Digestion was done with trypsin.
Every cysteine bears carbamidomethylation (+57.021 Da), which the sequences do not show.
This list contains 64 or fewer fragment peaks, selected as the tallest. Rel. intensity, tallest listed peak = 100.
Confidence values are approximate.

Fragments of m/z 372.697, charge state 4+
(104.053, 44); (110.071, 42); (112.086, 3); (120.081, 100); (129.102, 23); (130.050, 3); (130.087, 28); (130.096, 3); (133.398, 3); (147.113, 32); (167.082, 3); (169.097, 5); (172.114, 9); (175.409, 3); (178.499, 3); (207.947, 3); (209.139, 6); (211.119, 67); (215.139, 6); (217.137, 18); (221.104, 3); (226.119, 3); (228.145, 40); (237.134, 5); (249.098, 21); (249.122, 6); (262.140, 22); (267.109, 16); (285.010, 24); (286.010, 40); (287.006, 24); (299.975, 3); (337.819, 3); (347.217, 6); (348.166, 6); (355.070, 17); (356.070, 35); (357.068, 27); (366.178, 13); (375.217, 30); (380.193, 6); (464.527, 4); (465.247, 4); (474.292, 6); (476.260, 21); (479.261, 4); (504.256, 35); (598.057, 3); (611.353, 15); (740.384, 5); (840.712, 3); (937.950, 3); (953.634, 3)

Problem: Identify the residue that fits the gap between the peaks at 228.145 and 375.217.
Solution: The residue matching the gap of 147.072 is phenylalanine (F), residue mass 147.068.

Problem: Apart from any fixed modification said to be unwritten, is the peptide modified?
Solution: Nope.

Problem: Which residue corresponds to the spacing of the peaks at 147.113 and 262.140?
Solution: The residue matching the gap of 115.027 is aspartate (D), residue mass 115.027.

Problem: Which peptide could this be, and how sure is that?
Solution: ARFEMIEHVLDK, probability 0.99

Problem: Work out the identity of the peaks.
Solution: 104.05 (immonium M), 110.07 (immonium H), 112.09 (immonium R-NH3), 120.08 (immonium F), 129.10 (y1-H2O), 130.09 (y1-NH3), 147.11 (y1), 209.14 (HV-CO internal), 211.12 (b2-NH3), 228.15 (b2), 237.13 (HV internal), 249.10 (EH-H2O internal), 262.14 (y2), 267.11 (EH internal), 347.22 (a3), 366.18 (b6-NH3++), 375.22 (b3), 380.19 (IEH internal), 465.25 (HVLD internal), 474.29 (y4), 476.26 (a4), 479.26 (IEHV internal), 504.26 (b4), 611.35 (y5)

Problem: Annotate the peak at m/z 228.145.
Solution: What appears at m/z 228.145 is b2, namely the first 2 residues (AR), charge 1+.